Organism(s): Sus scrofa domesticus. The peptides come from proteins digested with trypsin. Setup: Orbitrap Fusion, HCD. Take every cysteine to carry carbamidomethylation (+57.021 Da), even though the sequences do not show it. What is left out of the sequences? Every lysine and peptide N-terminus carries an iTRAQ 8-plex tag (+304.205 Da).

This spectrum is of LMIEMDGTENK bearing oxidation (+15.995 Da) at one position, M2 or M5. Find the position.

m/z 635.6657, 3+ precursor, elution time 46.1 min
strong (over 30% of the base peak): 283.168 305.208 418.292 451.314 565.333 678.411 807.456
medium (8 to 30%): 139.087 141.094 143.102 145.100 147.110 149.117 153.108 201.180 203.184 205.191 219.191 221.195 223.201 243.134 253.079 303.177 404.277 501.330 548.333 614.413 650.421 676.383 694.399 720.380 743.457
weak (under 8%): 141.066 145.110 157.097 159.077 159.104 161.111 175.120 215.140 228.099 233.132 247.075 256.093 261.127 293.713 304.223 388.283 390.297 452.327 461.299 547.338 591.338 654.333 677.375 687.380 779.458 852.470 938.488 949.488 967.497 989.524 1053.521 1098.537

Fits M2, not M5: b2+ at 565.333, b3+ at 678.411 and b4+ at 807.456. The site is M2, that is, LM[Oxidation]IEMDGTENK.

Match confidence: 99%
Peak identities: 141.066 internal GT-H2O, 159.077 internal GT, 215.140 internal IE-CO, 233.132 internal M[Oxidation]I-CO, 243.134 internal IE, 247.075 internal MD, 261.127 internal M[Oxidation]I, 390.297 a1+, 418.292 b1+, 451.314 y1+, 501.330 b2-CH4SO+, 548.333 y2-NH3+, 565.333 b2+, 614.413 b3-CH4SO+, 650.421 a3+, 676.383 y3-H2O+, 677.375 y3-NH3+, 678.411 b3+, 694.399 y3+, 743.457 b4-CH4SO+, 779.458 a4+, 807.456 b4+, 852.470 y5+, 938.488 b5+, 949.488 y6-H2O+, 967.497 y6+, 989.524 b6-CH4SO+, 1053.521 b6+, 1098.537 y7+